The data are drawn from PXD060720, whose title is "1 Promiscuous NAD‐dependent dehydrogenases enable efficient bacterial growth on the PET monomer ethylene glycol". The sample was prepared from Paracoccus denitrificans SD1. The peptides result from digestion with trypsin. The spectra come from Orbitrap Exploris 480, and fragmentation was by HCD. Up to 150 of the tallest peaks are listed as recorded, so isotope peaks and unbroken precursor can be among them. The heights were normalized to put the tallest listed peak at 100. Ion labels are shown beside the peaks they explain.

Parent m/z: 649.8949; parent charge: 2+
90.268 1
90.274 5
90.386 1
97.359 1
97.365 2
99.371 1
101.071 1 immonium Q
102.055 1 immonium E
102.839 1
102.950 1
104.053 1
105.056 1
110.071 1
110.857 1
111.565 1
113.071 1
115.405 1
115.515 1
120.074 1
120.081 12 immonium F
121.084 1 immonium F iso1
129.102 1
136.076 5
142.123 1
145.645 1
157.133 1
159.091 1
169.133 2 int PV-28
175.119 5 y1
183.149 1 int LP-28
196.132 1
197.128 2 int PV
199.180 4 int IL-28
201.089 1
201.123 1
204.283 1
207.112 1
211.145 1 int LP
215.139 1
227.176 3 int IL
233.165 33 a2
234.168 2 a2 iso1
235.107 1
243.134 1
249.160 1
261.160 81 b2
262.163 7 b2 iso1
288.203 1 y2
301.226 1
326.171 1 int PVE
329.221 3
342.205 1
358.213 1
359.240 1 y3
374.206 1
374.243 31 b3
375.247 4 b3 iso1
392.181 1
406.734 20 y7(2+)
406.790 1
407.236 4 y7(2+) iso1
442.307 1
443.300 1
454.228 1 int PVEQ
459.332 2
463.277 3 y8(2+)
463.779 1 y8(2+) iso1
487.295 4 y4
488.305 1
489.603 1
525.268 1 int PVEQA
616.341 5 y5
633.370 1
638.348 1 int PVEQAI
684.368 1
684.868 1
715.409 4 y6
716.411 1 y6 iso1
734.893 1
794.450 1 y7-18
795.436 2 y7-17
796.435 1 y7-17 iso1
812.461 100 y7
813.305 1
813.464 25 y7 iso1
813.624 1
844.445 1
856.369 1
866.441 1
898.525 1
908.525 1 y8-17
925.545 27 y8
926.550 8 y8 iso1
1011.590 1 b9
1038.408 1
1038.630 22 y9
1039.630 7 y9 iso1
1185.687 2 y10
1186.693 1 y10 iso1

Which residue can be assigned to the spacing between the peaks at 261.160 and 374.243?
Here the gap is 113.083, a match for leucine or isoleucine (L/I) with its residue mass of 113.084.

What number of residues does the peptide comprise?
The peptide has 11 residues.

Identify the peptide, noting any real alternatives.
1. IFILPVEQAIR (0.99)

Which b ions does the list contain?
b2, b3 and b9.

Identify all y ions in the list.
y1, y2, y3, y4, y5, y6, y7, y8, y9 and y10.